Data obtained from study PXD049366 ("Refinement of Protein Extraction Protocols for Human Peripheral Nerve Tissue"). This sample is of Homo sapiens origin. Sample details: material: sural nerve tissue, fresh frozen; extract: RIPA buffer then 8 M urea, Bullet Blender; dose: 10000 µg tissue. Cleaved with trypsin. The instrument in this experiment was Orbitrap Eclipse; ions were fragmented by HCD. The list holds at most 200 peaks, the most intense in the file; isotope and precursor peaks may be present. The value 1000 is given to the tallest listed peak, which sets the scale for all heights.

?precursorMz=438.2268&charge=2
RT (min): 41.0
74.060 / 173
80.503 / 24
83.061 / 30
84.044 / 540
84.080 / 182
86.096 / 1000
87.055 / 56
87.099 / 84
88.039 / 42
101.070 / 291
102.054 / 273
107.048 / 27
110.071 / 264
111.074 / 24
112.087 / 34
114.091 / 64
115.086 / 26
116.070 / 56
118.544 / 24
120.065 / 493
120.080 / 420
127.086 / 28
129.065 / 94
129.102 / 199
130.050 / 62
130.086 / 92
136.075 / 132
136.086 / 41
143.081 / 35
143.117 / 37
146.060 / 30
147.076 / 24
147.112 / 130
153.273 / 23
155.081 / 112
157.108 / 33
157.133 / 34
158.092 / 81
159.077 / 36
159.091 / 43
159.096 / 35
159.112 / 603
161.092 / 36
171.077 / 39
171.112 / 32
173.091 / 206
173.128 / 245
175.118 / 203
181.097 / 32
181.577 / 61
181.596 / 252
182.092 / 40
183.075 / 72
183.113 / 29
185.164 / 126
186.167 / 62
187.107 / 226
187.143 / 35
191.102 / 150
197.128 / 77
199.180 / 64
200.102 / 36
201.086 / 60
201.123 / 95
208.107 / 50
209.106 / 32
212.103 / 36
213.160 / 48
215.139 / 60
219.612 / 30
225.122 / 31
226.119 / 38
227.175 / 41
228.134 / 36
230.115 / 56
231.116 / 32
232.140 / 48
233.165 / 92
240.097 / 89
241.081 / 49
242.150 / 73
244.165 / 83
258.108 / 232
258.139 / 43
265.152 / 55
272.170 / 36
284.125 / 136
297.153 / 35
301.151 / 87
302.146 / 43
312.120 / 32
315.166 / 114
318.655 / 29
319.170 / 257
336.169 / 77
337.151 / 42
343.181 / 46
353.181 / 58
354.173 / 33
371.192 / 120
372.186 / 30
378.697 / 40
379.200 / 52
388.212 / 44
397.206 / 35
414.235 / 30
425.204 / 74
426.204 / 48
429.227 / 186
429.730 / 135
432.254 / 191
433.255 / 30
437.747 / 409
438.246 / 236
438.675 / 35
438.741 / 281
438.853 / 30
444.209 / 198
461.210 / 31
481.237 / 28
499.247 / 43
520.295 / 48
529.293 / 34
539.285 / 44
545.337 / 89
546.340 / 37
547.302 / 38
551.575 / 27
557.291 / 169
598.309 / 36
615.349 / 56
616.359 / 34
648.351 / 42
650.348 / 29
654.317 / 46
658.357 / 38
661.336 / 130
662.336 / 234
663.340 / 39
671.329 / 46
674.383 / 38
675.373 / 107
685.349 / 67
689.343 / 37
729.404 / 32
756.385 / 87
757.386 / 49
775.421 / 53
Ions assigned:
120.065 → y1 +T
191.102 → y2 +A
689.343 → y6
187.107 → b2 +SV
315.166 → b3 +Q
444.209 → b4 +E
557.291 → b5 +I
685.349 → b6 +Q
756.385 → b7 +A
102.054 → y1-H2O
173.091 → y2-H2O
301.151 → y3-H2O
414.235 → y4-H2O
671.329 → y6-H2O
297.153 → b3-H2O
539.285 → b5-H2O
159.112 → a2
529.293 → a5
353.181 → internal-QEI-H2O
371.192 → internal-QEI
499.247 → internal-QEIQ
74.060 → immonium T
84.044 → immonium E-H2O
86.096 → immonium L/I
101.070 → immonium Q
87.099 → immonium L/I 13C
757.386 → b7 13C
First choice: SVQEIQAT
Posterior probability: 0.98
Mods: none; Monoisotopic mass: 874.4396 Da; Mass error: -0.6 ppm; Intensity explained: 36%; Cleavages seen: 6 of 7; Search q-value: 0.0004; Precursor neutral mass: 874.439 Da; Termini: one end was not made by the enzyme; Order taken from the database: S1-V2